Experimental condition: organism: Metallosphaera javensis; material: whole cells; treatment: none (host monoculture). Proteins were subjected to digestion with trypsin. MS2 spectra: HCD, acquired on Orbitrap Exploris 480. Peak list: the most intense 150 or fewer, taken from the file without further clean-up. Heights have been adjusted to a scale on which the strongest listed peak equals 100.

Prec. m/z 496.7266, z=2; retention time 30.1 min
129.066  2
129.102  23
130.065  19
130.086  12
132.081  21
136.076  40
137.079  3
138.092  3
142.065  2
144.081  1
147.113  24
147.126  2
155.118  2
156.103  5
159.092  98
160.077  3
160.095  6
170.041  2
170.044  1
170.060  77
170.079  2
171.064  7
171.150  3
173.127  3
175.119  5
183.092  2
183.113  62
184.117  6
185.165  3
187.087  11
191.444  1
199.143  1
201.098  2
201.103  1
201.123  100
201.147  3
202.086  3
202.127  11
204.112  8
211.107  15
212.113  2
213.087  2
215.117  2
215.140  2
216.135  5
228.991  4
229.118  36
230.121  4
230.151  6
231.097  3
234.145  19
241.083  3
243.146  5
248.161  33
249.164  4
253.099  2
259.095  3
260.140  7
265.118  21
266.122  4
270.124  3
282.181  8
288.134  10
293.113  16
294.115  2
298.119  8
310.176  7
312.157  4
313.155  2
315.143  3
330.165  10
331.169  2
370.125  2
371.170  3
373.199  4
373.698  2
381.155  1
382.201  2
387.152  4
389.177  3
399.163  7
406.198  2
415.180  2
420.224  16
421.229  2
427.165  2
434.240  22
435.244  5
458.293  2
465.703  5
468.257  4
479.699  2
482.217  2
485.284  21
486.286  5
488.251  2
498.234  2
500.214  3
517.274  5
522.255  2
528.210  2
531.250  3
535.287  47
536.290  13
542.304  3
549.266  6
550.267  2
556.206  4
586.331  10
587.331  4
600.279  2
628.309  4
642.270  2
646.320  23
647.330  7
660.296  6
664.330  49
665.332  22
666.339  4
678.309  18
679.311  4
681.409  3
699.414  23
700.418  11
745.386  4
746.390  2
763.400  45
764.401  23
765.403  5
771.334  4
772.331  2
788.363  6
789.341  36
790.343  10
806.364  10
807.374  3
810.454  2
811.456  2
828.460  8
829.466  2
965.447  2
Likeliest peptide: WQEEWSK (almost certain)
Mass error: -1.3 ppm; Intensity explained: 23%; Bonds covered: 6 of 6; Residues the ladder does not order: none
Fragment assignments:
129.10: y1-H2O
130.09: y1-NH3
147.11: y1
159.09: immonium W
160.10: immonium W isotope
216.14: y2-H2O
234.15: y2
298.12: b2-NH3
315.14: b2
387.15: internal QEE
420.22: y3
421.23: y3 isotope
427.17: b3-NH3
549.27: y4
550.27: y4 isotope
556.21: b4-NH3
660.30: y5-H2O
678.31: y5
679.31: y5 isotope
788.36: y6-H2O
789.34: y6-NH3
790.34: y6-NH3 isotope
806.36: y6
807.37: y6 isotope
Further peaks fit a co-eluting peptide: EVVETWTK/2 at m/z 496.26, with b2 229.12, y2 248.16, y3 434.24, y4 535.29, y5 664.33, y6 763.40